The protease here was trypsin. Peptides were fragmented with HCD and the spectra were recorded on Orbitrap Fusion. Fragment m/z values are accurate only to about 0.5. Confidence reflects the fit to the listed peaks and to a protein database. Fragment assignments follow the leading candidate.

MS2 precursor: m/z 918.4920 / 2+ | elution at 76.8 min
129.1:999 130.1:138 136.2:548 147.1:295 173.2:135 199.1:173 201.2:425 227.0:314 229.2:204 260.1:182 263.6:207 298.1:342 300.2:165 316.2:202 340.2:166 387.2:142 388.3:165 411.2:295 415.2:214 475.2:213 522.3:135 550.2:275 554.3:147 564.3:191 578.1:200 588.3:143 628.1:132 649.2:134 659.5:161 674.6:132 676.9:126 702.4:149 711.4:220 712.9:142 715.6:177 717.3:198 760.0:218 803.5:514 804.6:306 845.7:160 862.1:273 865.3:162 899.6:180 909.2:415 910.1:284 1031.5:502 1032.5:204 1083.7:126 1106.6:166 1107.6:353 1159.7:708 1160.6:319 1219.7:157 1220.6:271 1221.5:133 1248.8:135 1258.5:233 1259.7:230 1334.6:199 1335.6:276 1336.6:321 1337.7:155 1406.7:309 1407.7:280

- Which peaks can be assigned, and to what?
  y1-H2O at 129.1, imm. Y at 136.2, y1 at 147.1, y2 at 260.1, b3 at 300.2, a4 at 387.2, y3 at 388.3, b4 at 415.2, y4 at 475.2, a5 at 550.2, b5 at 578.1, y5 at 588.3, a6 at 649.2, y12++ at 711.4, y7 at 803.5, y7 isotope at 804.6, y15++ at 862.1, precursor-H2O++ at 909.2, y9 at 1031.5, y9 isotope at 1032.5, y10 at 1159.7, y10 isotope at 1160.6, a11 at 1220.6

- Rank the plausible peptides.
  IGEDYVKDLSQLSQLK (confidence 99%)